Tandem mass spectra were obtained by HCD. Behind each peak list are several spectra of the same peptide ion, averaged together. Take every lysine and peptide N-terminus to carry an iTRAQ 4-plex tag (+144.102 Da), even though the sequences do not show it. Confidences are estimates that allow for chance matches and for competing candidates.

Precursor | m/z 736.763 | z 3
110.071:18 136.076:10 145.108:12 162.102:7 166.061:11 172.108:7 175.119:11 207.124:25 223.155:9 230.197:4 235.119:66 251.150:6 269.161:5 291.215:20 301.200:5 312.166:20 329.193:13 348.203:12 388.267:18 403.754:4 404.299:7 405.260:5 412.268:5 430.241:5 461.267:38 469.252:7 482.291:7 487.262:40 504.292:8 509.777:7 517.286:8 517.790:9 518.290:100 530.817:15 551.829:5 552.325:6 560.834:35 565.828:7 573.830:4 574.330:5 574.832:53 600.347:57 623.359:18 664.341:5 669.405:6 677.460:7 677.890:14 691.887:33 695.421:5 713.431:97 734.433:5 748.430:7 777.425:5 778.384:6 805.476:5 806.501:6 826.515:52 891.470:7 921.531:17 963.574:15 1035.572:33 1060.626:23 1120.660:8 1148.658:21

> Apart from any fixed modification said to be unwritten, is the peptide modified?
No modification to report.

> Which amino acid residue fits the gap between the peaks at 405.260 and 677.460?
The residue mass of lysine (K) with an iTRAQ 4-plex tag is 272.197, which matches the gap of 272.200.

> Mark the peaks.
175.119 (y1), 329.193 (y3), 430.241 (y4), 487.262 (y5), 600.347 (y6), 713.431 (y7), 826.515 (y8), 963.574 (y9), 482.291 (y9^2), 1060.626 (y10), 530.817 (y10^2), 405.260 (b2), 677.460 (b3), 806.501 (b4), 403.754 (b4^2), 921.531 (b5), 461.267 (b5^2), 1035.572 (b6), 518.290 (b6^2), 1148.658 (b7), 574.832 (b7^2), 623.359 (b8^2), 691.887 (b9^2), 748.430 (b10^2), 312.166 (y3-NH3), 469.252 (y5-H2O), 695.421 (y7-H2O), 509.777 (b6-NH3^2), 565.828 (b7-H2O^2), 230.197 (a1), 1120.660 (a7), 207.124 (internal PH-CO), 223.155 (internal HI-CO), 235.119 (internal PH), 251.150 (internal HI), 348.203 (internal IPH), 664.341 (internal FKED), 110.071 (imm(H)), 145.108 (whole tag)

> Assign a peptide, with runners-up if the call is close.
LFKEDNIPHIIIGTPGR - almost certain

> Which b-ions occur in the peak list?
b2, b3, b4, b5, b6, b7, b8, b9 and b10.

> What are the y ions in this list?
y1, y3, y4, y5, y6, y7, y8, y9 and y10.

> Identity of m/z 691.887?
It is b9^2 at m/z 691.887: the first 9 residues (LFKEDNIPH), charge 2+.